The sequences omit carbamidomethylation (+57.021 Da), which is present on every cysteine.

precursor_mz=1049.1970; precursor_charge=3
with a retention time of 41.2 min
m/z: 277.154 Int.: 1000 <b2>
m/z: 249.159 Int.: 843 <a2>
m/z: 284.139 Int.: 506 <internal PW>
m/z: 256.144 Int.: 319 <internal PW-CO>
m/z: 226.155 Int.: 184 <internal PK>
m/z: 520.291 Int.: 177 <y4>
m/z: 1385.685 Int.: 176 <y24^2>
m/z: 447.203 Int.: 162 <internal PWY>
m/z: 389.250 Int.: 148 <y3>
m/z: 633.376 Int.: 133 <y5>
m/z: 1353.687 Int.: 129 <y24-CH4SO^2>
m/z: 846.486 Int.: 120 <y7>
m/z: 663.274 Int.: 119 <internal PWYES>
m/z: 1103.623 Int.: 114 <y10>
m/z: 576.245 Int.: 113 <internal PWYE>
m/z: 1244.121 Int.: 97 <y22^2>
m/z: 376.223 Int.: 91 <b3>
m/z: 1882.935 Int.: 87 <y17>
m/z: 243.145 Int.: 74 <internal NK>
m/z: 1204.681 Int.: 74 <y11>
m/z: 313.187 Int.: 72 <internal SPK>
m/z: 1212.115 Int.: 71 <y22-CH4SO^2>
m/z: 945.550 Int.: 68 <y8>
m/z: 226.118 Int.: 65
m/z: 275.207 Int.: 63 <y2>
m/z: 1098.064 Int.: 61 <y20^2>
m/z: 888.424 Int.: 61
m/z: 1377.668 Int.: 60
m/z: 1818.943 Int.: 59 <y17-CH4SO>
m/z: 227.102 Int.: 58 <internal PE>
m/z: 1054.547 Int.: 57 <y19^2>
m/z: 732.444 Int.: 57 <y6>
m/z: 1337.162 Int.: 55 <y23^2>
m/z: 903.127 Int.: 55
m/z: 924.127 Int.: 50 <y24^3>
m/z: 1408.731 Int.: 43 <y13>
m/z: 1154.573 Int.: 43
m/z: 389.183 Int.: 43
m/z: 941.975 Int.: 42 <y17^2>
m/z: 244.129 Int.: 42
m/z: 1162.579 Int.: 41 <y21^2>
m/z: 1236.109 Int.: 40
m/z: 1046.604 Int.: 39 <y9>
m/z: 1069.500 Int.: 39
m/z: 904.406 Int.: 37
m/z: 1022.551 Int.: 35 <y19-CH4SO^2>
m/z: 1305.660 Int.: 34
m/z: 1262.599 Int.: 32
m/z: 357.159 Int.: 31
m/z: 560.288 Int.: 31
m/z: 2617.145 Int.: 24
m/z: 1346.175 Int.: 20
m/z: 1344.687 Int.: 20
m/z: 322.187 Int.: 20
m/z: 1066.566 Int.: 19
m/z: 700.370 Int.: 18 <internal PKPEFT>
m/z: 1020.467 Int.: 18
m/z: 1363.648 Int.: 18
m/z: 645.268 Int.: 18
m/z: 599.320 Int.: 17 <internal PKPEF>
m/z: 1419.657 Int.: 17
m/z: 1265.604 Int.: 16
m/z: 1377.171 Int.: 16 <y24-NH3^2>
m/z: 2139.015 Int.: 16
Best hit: LYVPWYESPKPEFTGM(+15.99)TGTVNVLMNKK, probability 0.99
Calculated mass: 3144.5664 Da
Matched intensity: 87%
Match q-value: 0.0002
Protein match: Uncharacterized protein (RIL182_01434, C7GGY8)
Species: Roseburia intestinalis
Measured neutral mass: 3144.569 Da

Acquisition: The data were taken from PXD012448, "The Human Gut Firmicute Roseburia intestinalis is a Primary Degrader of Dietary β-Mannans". The biological source of the sample is Roseburia intestinalis L1-82. Conditions of this sample: strain: L1-82; genome: PRJNA30005; medium: YCFA with 0.5% acetylated galactoglucomannan; time: mid-exponential phase. Proteins were cut into peptides with trypsin. MS/MS on Q Exactive, fragmentation by HCD.